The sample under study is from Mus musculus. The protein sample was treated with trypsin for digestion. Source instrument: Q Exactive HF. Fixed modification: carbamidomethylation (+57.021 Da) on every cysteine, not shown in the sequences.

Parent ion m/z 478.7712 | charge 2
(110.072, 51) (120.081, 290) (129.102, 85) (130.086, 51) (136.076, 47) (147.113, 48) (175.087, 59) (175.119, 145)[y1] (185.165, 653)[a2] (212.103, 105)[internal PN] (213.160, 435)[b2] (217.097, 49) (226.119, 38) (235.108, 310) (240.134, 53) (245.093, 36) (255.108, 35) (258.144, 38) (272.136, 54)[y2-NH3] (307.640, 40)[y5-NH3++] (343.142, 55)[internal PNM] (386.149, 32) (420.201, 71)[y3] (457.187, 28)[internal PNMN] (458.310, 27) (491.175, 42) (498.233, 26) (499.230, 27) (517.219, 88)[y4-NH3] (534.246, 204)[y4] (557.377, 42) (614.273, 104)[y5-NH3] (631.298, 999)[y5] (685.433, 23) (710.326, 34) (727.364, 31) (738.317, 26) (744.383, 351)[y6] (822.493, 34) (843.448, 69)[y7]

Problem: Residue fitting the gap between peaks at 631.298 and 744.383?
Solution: It works out to 113.085, which fits leucine or isoleucine (L/I) (residue mass 113.084).

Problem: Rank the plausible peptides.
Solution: IVLPNMNR, confident

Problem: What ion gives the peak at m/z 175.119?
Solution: m/z 175.119 is labelled y1, which refers to the last residue (R), charge 1+.